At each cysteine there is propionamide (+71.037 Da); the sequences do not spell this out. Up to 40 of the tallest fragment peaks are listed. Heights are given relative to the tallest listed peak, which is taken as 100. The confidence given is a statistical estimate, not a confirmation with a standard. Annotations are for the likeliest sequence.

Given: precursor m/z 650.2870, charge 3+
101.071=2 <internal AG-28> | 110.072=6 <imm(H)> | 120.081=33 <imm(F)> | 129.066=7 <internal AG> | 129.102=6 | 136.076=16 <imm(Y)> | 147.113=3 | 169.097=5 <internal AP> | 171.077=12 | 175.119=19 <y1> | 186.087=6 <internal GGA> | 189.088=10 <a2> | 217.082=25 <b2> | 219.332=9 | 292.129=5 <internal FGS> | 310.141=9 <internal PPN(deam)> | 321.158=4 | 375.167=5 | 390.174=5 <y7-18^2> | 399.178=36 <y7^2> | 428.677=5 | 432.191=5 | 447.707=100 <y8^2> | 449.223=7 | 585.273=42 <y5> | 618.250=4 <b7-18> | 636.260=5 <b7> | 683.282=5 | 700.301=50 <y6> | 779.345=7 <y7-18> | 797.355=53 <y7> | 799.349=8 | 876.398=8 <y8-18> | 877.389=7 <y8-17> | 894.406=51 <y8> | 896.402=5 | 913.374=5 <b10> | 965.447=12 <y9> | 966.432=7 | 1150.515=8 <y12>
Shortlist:
* TDFGSAGYGGAAPPN(deam)GESHR [98%]
Elemental formula: C82H117N25O31
Monoisotopic mass: 1947.8347 Da
Backbone bonds with an ion: 10 of 19
Neutral mass: 1947.839 Da

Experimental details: Digestion was done with trypsin. The data come from Q Exactive.